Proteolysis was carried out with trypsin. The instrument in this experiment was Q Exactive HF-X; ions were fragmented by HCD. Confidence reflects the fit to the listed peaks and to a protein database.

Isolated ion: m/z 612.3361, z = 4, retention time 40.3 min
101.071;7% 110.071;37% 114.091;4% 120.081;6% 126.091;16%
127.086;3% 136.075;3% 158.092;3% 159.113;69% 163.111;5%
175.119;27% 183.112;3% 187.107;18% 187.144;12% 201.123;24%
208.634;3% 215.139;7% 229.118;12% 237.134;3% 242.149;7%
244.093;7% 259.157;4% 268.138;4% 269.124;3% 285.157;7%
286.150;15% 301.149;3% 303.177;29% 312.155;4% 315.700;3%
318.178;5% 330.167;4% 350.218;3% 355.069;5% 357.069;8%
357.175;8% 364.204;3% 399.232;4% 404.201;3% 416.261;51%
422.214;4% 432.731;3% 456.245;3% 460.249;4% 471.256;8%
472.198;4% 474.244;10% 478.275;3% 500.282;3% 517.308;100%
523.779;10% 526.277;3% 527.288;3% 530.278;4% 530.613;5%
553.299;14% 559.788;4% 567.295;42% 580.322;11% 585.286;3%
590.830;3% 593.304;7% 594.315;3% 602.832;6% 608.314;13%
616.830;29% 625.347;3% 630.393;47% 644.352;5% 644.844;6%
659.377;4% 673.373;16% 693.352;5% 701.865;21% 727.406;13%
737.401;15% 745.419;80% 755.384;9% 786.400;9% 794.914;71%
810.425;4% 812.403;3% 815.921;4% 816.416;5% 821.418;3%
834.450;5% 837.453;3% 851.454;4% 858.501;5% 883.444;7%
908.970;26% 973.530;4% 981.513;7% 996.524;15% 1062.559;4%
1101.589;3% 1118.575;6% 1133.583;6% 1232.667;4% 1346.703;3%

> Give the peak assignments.
101.07,imm Q
110.07,imm H
120.08,imm F
126.09,imm K(ac)-NH3
158.09,y1-NH3
159.11,a2
175.12,y1
187.11,b2
187.14,internal LT-CO
201.12,internal DI-CO
208.63,y3 2+
215.14,internal LT
229.12,internal DI
237.13,internal HV
242.15,internal LQ
244.09,internal QD
259.16,y4 2+
285.16,internal NK[+42.0106]
286.15,y2-NH3
301.15,b3
303.18,y2
312.16,internal DLT-H2O
315.70,y5 2+
330.17,internal DLT
350.22,internal LHV
357.18,internal LQD
364.20,y6-H2O 2+
399.23,y3-NH3
416.26,y3
422.21,internal NK[+42.0106]H
456.25,internal VLQD
471.26,b4
478.28,internal HVLQ
500.28,y4-NH3
517.31,y4
530.28,b14 3+
530.61,b14 3+ isotope
567.30,b10 2+
580.32,a5
608.31,b5
616.83,b11 2+
630.39,y5
673.37,b12 2+
727.41,y6-H2O
737.40,b13 2+
745.42,y6
755.38,b6
786.40,b14-NH3 2+
794.91,b14 2+
812.40,b7
851.45,b15 2+
858.50,y7
883.44,b8
908.97,b16 2+
973.53,y8
996.52,b9
1101.59,y9
1133.58,b10

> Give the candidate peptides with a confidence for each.
1. SVNK[+42.0106]HFGALHVLQDIDLTIQR [99%]

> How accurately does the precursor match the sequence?
From the calculated m/z, 612.3355, an error of +1.0 ppm follows.

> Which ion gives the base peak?
The signal at m/z 517.308 is annotated y4: the last 4 residues (TIQR), charge 1+.

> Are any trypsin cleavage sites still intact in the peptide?
Zero.